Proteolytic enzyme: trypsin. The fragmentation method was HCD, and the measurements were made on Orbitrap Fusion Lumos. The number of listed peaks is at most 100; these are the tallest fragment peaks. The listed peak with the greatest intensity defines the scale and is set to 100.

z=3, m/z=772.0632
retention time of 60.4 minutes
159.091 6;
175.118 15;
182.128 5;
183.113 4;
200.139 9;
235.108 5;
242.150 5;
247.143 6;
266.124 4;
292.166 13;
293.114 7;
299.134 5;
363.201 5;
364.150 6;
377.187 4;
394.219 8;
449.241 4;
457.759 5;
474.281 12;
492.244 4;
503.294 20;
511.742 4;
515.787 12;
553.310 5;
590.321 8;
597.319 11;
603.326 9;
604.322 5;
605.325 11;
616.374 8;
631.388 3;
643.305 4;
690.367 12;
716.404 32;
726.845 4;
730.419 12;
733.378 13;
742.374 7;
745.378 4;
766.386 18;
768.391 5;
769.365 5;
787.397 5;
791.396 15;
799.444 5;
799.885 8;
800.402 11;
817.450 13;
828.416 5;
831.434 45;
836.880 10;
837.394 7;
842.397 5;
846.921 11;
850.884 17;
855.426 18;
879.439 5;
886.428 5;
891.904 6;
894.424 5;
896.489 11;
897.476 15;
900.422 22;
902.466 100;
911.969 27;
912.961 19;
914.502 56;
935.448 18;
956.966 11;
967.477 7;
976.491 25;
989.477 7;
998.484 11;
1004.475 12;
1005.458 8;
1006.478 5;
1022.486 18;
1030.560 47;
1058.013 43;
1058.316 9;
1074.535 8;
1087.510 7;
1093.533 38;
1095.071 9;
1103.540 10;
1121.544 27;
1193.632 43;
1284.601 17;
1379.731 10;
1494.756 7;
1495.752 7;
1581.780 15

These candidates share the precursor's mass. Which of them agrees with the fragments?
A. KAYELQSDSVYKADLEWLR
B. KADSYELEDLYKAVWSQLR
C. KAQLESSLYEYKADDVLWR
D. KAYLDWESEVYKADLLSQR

The peptide is KAYELQSDSVYKADLEWLR (A). b and y ions matched in the spectrum: 32 for A, 5 for B, 5 for C and 8 for D.

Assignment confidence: 99%
Annotation:
- 902.47: y7
- 1030.56: y8
- 831.43: y6
- 1058.01: y17 2+
- 1193.63: y9
- 1093.53: y18 2+
- 716.40: y5
- 1121.54: b10
- 911.97: y15 2+
- 976.49: y16 2+
- 935.45: b8
- 855.43: y14 2+
- 1022.49: b9
- 766.39: precursor-NH3 3+
- 1284.60: b11
- 175.12: y1
- 791.40: y13 2+
- 1581.78: y13
- 733.38: b6
- 292.17: int YK
- 515.79: y8 2+
- 1004.48: b9-H2O
- 474.28: y3
- 690.37: y11 2+
- 597.32: y9 2+
- 846.92: y14-NH3 2+
- 605.33: b5
- 1103.54: b10-H2O
- 1379.73: y11
- 603.33: y4
- 200.14: b2
- 799.89: b14 2+
- 1005.46: b9-NH3
- 1495.75: y12 M+1
- 967.48: y16-H2O 2+
- 742.37: b13 2+
- 1494.76: y12
- 293.11: int YE
- 364.15: int AYE
- 159.09: immonium W
- 242.15: int LQ
- 363.20: b3
- 182.13: b2-H2O
- 235.11: int AY
- 511.74: b9 2+
- 183.11: b2-NH3
- 492.24: b4